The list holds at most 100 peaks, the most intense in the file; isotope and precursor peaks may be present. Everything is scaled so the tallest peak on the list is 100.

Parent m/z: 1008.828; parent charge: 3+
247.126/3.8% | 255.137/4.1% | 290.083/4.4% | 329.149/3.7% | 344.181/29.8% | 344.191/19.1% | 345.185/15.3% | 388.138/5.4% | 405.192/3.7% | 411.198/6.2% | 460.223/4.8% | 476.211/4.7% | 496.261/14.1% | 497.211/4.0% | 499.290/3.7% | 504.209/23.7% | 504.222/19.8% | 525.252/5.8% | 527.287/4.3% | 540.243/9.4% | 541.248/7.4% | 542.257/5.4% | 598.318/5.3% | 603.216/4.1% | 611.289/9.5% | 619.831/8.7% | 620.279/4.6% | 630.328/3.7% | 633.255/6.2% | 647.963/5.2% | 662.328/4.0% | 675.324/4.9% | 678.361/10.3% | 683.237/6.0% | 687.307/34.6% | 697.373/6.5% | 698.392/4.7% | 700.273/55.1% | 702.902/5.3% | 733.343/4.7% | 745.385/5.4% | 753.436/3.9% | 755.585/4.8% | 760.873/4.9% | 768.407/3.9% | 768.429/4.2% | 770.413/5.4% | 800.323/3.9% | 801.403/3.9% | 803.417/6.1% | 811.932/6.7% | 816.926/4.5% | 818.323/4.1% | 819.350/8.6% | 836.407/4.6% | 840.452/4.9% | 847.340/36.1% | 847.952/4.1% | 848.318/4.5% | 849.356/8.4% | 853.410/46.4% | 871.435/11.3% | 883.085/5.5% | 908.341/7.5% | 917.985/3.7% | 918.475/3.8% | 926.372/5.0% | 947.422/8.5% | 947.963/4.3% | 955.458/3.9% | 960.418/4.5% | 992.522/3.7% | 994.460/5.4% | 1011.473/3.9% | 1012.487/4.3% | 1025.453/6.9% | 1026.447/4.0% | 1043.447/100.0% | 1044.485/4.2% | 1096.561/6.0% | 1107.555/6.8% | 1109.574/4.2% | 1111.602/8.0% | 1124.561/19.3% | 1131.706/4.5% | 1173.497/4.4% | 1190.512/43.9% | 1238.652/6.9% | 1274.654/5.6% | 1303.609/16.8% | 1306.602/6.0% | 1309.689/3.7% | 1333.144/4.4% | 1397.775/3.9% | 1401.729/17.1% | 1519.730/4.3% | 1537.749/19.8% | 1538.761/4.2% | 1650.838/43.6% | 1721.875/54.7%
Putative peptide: FTQFSLETGILADNIAIFPQNAEC(+57.02)PEV
Estimated confidence: high, 99%
Runners-up: n/a
PTMs: carbamidomethylation on C24
Chemical formula: C136H206N32O44S
Monoisotopic mass: 3023.4586 Da
Share of listed intensity explained: 52%
Bonds covered: 13 of 26
Stretches of unproven order: F1-S5, L6-E7, T8-G9, L11-N14, P19-A22, E26-V27
Ion assignments: y2 (247.126) | y3 (344.181) | y4 (504.209) | y5 (633.255) | y9 (1043.447) | y10 (1190.512) | y11 (1303.609) | b5 (611.289) | b7 (853.410) | b9 (1011.473) | b10 (1124.561) | b14 (1537.749) | b15 (1650.838) | b16 (1721.875) | y7-H2O (800.323) | y10-NH3 (1173.497) | b9-NH3 (994.460) | b14-H2O (1519.730) | a10 (1096.561) | internal EC(+57.02) (290.083) | internal PQNA (411.198) | internal PQNAE (540.243) | internal PQNAEC(+57.02) (700.273) | y3 M+1 (345.185) | b14 M+1 (1538.761)

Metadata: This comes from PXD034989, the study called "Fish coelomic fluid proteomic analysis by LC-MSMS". The peptides result from digestion with trypsin. Instrument: timsTOF Pro.